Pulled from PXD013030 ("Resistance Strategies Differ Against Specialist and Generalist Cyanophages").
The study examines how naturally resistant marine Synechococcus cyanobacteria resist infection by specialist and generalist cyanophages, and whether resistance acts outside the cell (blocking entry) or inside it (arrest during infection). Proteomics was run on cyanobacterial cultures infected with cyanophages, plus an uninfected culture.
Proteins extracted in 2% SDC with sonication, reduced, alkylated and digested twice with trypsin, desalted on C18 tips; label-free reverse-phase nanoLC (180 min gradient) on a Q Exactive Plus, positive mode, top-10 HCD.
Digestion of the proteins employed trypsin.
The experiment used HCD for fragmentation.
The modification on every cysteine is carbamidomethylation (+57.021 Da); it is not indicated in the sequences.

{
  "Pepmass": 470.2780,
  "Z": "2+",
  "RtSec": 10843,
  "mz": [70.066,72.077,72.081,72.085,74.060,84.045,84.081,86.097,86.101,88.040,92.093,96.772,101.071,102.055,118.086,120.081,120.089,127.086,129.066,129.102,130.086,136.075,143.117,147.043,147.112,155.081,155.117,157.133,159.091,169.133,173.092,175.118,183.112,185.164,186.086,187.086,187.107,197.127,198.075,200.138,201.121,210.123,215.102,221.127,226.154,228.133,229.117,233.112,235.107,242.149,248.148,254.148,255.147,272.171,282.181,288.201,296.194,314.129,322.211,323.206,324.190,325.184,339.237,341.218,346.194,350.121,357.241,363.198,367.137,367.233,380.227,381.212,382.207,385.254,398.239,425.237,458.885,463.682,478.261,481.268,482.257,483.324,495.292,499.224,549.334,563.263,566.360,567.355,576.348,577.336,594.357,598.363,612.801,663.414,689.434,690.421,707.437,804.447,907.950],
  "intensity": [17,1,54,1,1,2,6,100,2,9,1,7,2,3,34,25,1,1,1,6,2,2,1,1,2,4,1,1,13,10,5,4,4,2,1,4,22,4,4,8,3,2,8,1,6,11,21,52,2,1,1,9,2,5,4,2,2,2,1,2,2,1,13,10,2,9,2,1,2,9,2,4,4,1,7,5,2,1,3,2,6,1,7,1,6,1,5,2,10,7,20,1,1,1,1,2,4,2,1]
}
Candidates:
1) QVIGPVLDV (confident)
Modified residues: none
Chemical formula: C43H74N10O13
Precursor error: -2.4 ppm
Matched intensity: 68%
Cleavages seen: 7 of 8
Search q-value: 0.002
Precursor neutral mass: 938.541 Da
Peptide ends: one end was not made by the enzyme
Residues the ladder does not order: Q1-V2
Fragment annotation: 70.066 [P immonium], 72.081 [V immonium], 84.045 [Q-NH3 immonium], 86.097 [L/I immonium], 88.040 [D immonium], 101.071 [a1], 118.086 [y1], 127.086 [GP-CO internal], 155.081 [GP internal], 169.133 [PV-CO internal], 197.127 [PV internal], 200.138 [a2], 201.121 [LD-CO internal], 210.123 [b2-H2O], 215.102 [y2-H2O], 228.133 [b2], 229.117 [LD internal], 233.112 [y2], 254.148 [GPV internal], 323.206 [b3-H2O], 324.190 [b3-NH3], 341.218 [b3], 346.194 [y3], 367.233 [VIGP internal], 380.227 [b4-H2O], 381.212 [b4-NH3], 398.239 [b4], 425.237 [PVLD internal], 478.261 [b5-NH3], 495.292 [b5], 566.360 [a6], 576.348 [b6-H2O], 577.336 [b6-NH3], 594.357 [b6], 689.434 [b7-H2O], 690.421 [b7-NH3], 707.437 [b7], 804.447 [b8-H2O]